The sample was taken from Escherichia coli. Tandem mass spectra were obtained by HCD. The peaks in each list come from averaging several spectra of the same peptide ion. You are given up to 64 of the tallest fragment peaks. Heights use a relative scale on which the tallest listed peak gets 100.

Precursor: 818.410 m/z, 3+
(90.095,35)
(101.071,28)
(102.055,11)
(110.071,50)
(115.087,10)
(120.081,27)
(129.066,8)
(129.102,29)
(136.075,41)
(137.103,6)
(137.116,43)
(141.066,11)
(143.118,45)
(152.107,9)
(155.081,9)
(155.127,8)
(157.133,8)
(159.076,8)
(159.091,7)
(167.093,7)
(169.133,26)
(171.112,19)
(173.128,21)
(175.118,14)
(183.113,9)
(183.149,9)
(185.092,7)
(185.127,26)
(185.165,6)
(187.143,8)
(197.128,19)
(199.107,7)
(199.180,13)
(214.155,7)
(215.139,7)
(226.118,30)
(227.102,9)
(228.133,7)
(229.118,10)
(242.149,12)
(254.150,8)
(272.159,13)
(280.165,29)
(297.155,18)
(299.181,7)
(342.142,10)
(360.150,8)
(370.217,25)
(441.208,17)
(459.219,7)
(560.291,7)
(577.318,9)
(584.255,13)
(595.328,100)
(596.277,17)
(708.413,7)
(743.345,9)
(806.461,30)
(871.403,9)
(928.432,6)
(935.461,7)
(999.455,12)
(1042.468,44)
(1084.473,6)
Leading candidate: SQT(carb)VHFQGNPVTVANSIPQAGSK(carb), 90%
Modifications: carbamylation on T3 and carbamylation on K23 | Matched intensity: 22% | From protein: Thiol peroxidase (tpx, P0A862) | Location: 2-24 | Protein's organism: Escherichia coli
Annotated peaks: b(3) +SQT(carb) at 360.150; b(4) +V at 459.219; b(5) +H at 596.277; b(6) +F at 743.345; b(7) +Q at 871.403; b(8) +G at 928.432; b(9) +N at 1042.468; y(3)-NH3(2+) at 159.076; b(3)-H2O at 342.142; b(4)-H2O at 441.208; immonium Q at 101.071; immonium H at 110.071; immonium F at 120.081